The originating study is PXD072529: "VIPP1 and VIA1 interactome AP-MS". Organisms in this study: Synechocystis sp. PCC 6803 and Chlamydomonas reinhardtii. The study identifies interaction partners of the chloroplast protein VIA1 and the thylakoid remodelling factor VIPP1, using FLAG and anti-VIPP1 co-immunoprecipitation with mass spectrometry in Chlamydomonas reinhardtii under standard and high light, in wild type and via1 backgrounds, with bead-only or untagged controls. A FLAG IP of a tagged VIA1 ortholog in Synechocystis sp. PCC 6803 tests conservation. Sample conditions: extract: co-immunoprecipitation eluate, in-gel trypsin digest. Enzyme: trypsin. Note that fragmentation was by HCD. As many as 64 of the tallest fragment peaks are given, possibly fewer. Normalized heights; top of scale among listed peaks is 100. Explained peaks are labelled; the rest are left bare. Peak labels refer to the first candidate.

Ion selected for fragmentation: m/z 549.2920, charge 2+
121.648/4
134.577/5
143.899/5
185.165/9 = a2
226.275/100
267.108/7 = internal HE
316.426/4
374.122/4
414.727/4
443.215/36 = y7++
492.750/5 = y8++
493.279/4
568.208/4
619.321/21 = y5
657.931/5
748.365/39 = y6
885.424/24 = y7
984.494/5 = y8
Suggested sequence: IVHEAMIER
Assignment confidence: near certain, 99%
Other candidates: -
Modifications: none | Elemental formula: C47H80N14O14S | Theoretical neutral mass: 1096.5699 Da | Error: -0.4 ppm | Share of listed intensity explained: 51% | Backbone bonds with an ion: 4 of 8 | From protein: Methionine aminopeptidase (CHLRE_06g279750v5, A8J1Z0) | Protein positions: 164-172 | Taxon: Chlamydomonas reinhardtii | Stretches of unproven order: A5-R9